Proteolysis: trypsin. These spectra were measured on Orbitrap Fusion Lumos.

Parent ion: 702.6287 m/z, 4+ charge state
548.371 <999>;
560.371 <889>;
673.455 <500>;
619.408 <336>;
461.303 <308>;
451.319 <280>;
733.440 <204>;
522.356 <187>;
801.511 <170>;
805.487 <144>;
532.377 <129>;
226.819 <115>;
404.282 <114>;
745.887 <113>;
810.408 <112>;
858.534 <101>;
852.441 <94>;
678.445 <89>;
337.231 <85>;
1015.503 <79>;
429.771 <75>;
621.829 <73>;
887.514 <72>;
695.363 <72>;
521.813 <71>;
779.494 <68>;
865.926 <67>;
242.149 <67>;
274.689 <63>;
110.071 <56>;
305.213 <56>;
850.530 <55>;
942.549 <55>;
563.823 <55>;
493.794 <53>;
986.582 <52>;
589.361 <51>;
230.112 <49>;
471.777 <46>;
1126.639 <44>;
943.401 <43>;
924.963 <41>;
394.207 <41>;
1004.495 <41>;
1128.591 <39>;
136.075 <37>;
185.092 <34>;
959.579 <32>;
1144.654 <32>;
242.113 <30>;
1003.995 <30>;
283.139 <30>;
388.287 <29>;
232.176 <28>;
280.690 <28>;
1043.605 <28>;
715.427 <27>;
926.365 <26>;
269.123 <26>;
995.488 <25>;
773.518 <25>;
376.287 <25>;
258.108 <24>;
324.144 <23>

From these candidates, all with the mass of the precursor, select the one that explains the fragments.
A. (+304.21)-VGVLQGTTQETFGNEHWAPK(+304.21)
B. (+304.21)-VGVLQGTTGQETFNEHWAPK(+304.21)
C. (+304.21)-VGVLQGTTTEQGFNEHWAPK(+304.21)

Choose A, (+304.21)-VGVLQGTTQETFGNEHWAPK(+304.21). b and y ions with a match: 20 for A, 16 for B and 17 for C.

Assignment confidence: firm, 99%
Peak labels: imm(H) (110.071) | int. TQ (230.112) | int. LQ (242.149) | int. QE (258.108) | y2 2+ (274.689) | tag ion (305.213) | int. HW (324.144) | a1 (376.287) | b1 (404.282) | y1 (451.319) | b2 (461.303) | y5 2+ (471.777) | a3 (532.377) | y2 (548.371) | b3 (560.371) | y3 (619.408) | y8 2+ (621.829) | b4 (673.455) | y9 2+ (695.363) | y10 2+ (745.887) | a5 (773.518) | b5 (801.511) | y4 (805.487) | y11 2+ (810.408) | b6 (858.534) | y12-NH3 2+ (865.926) | y13 2+ (924.963) | y5 (942.549) | b7 (959.579) | y15-NH3 2+ (995.488) | y15 2+ (1003.995) | y15 2+ M+1 (1004.495) | b8-NH3 (1043.605)
Likely co-fragmented peptide: (+304.21)-LVSEPGVGTIATGVAK(+304.21) (3+), giving y2 (522.356) | y4 (678.445) | b4 (733.440) | y5 (779.494) | y6 (850.530) | b6 (887.514) | b7 (986.582) | b9 (1144.654)